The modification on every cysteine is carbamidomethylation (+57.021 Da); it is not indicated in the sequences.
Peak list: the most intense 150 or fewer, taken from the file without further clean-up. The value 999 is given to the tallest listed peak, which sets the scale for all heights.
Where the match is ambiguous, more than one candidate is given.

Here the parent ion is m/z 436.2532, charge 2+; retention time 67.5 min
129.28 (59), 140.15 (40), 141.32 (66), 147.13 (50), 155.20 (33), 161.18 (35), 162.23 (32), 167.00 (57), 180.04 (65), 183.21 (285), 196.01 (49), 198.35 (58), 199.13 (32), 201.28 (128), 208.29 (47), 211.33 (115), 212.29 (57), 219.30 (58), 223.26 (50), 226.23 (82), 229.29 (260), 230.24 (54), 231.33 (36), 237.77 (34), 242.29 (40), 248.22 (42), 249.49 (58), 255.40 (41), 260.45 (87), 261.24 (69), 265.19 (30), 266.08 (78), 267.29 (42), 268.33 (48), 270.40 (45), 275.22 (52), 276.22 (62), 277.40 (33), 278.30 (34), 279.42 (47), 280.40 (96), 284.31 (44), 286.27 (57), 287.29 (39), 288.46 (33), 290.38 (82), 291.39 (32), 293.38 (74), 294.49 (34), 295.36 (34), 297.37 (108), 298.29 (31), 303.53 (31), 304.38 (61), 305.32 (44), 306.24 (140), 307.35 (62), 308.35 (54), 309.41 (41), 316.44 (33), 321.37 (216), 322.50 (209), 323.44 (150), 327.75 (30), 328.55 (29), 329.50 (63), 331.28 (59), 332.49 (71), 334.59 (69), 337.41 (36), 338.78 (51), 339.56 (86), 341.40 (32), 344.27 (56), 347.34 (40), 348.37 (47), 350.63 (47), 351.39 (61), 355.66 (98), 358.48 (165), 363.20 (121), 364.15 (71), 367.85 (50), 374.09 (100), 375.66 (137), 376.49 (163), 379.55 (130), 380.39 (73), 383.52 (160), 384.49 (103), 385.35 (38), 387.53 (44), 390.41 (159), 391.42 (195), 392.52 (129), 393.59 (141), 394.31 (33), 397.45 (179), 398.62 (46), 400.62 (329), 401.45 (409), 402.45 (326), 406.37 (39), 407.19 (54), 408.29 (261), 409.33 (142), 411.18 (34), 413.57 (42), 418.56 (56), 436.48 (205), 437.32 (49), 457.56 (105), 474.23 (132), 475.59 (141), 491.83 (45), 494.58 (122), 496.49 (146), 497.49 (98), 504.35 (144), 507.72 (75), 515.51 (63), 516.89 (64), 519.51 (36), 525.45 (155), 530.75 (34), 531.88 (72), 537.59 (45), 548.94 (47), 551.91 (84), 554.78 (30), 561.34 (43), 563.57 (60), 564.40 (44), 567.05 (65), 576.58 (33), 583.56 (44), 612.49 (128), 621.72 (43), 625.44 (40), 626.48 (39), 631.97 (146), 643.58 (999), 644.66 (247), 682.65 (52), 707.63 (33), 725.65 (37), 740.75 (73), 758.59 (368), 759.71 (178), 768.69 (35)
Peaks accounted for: 201.28 is a2; 211.33 is b2-18; 229.29 is b2; 260.45 is y2; 348.37 is a3; 397.45 is y3; 398.62 is y3 isotope; 496.49 is y4; 612.49 is b5; 643.58 is y5; 644.66 is y5 isotope; 725.65 is b6; 758.59 is y6; 759.71 is y6 isotope
Top hit: IDFVHLK, probability 0.98
PTMs: none
Mass error: -5.1 ppm
Bond coverage: 6 of 6
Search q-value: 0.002
Protein: Period circadian protein (per, P07663)
Protein positions: 275-281
Protein's organism: Drosophila melanogaster
Termini: one end was not made by the enzyme

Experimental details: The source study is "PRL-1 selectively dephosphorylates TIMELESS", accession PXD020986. The analysed material came from Drosophila melanogaster. Sample conditions: strain: S2; material: cells, immunoprecipitated gel band. Enzyme used for proteolysis: trypsin. Run on LTQ Orbitrap Elite, fragmented with CID. Fragment tolerance: 0.5 m/z.